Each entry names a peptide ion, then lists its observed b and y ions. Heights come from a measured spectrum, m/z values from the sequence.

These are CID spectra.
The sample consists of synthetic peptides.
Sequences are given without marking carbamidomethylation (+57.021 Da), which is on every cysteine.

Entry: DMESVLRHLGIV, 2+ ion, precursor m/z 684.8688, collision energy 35
231.170 0.01 y(2)
247.075 0.02 b(2)
376.117 0.03 b(3)
401.276 0.02 y(4)
463.149 0.02 b(4)
484.735 0.20 b(8) 2+
497.314 0.10 y(9) 2+
538.335 0.07 y(5)
541.277 0.37 b(9) 2+
562.218 0.11 b(5)
569.787 1.00 b(10) 2+
626.329 0.63 b(11) 2+
627.355 0.54 y(11) 2+
694.436 0.15 y(6)
807.520 0.23 y(7)
831.403 0.18 b(7)
906.588 0.06 y(8)
968.462 0.27 b(8)
993.620 0.10 y(9)
1081.546 0.05 b(9)
1122.663 0.04 y(10)
1138.567 0.05 b(10)

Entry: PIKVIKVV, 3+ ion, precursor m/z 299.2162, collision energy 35
118.086 0.25 y(1)
170.123 0.04 b(3) 2+
211.144 0.29 b(2)
217.155 0.04 y(2)
219.657 0.12 b(4) 2+
229.670 0.08 y(4) 2+
276.199 0.12 b(5) 2+
279.205 0.25 y(5) 2+
339.239 0.17 b(3)
340.247 0.67 b(6) 2+
343.252 0.17 y(6) 2+
345.250 0.29 y(3)
389.781 1.00 b(7) 2+
399.794 0.96 y(7) 2+
438.307 0.04 b(4)
458.334 0.29 y(4)
551.392 0.04 b(5)
557.402 0.08 y(5)

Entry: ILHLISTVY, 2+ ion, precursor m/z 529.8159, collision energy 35
182.081 0.51 y(1)
227.175 0.02 b(2)
239.163 0.02 b(4) 2+
281.150 0.11 y(2)
364.234 0.02 b(3)
382.197 0.04 y(3)
389.745 0.02 b(7) 2+
416.732 0.15 y(7) 2+
439.279 0.45 b(8) 2+
469.229 0.16 y(4)
477.318 0.03 b(4)
582.313 0.02 y(5)
590.402 0.24 b(5)
677.434 0.05 b(6)
695.397 0.01 y(6)
778.482 0.12 b(7)
832.456 0.01 y(7)
877.551 1.00 b(8)

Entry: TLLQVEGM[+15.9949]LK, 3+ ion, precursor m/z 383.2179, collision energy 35
147.113 1.00 y(1)
346.686 0.67 y(6) 2+
456.282 0.22 b(4)
464.254 0.11 y(4)
467.257 0.67 y(8) 2+
523.799 0.11 y(9) 2+
741.414 0.33 b(7)

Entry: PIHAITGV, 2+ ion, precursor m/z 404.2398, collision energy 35
118.086 0.05 y(1)
175.108 0.43 y(2)
266.666 0.02 b(5) 2+
276.155 0.70 y(3)
317.190 0.19 b(6) 2+
345.700 0.32 b(7) 2+
348.203 0.11 b(3)
389.239 0.09 y(4)
419.240 0.28 b(4)
460.277 0.04 y(5)
532.324 1.00 b(5)
597.336 0.03 y(6)
633.372 0.70 b(6)
690.393 0.49 b(7)

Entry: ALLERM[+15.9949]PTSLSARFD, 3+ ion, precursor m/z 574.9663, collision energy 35
185.128 0.11 b(2)
281.113 0.03 y(2)
298.213 0.07 b(3)
354.687 0.04 y(6) 2+
365.699 0.04 b(6) 2+
398.203 0.03 y(7) 2+
427.255 0.04 b(4)
437.214 0.06 y(3)
464.750 0.51 b(8) 2+
497.254 0.17 y(9) 2+
508.251 0.76 y(4)
564.808 0.28 b(10) 2+
583.356 0.01 b(5)
595.283 0.70 y(5)
608.324 0.18 b(11) 2+
643.842 0.01 b(12) 2+
648.822 0.25 y(11) 2+
708.367 0.25 y(6)
713.343 0.69 y(12) 2+
721.893 0.08 b(13) 2+
730.392 0.14 b(6)
769.885 1.00 y(13) 2+
795.400 0.55 y(7)
827.444 0.01 b(7)
896.447 0.01 y(8)
928.492 0.03 b(8)
993.500 0.03 y(9)
1015.524 0.04 b(9)

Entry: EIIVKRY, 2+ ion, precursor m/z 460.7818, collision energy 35
243.134 0.40 b(2)
283.176 0.10 y(4) 2+
338.182 0.60 y(2)
339.719 0.90 y(5) 2+
356.218 0.20 b(3)
370.245 0.80 b(6) 2+
396.261 0.60 y(6) 2+
466.277 0.60 y(3)
565.346 1.00 y(4)
678.430 1.00 y(5)
739.482 0.20 b(6)

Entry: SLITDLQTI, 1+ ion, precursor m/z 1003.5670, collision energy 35
314.207 0.02 b(3)
361.208 0.03 y(3)
415.255 0.02 b(4)
474.292 0.03 y(4)
530.282 0.07 b(5)
589.319 0.02 y(5)
643.366 0.25 b(6)
690.367 0.05 y(6)
771.425 0.33 b(7)
803.451 0.05 y(7)
872.472 1.00 b(8)

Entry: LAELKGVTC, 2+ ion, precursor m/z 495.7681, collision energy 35
179.048 0.26 y(1)
185.128 0.35 b(2)
280.096 0.74 y(2)
314.171 0.22 b(3)
339.186 0.09 y(6) 2+
403.707 0.22 y(7) 2+
427.255 0.35 b(4)
436.186 0.39 y(4)
439.226 0.17 y(8) 2+
555.350 0.30 b(5)
564.281 0.48 y(5)
677.365 0.39 y(6)
711.440 0.70 b(7)
806.408 1.00 y(7)
812.488 0.61 b(8)
877.445 0.13 y(8)

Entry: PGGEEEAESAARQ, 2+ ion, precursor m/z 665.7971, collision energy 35
212.103 0.11 b(3)
303.178 0.17 y(2)
341.146 0.53 b(4)
374.215 0.26 y(3)
431.207 0.09 y(8) 2+
445.252 0.38 y(4)
470.188 0.23 b(5)
532.284 0.98 y(5)
560.249 0.02 y(10) 2+
588.760 0.02 y(11) 2+
592.763 0.70 b(12) 2+
599.231 1.00 b(6)
617.271 0.17 y(12) 2+
661.326 0.13 y(6)
732.363 0.89 y(7)
799.310 0.21 b(8)
861.406 0.66 y(8)
886.342 0.09 b(9)
957.380 0.15 b(10)
990.449 0.40 y(9)
1028.417 0.13 b(11)
1119.491 0.04 y(10)
1176.513 0.23 y(11)
1233.534 0.23 y(12)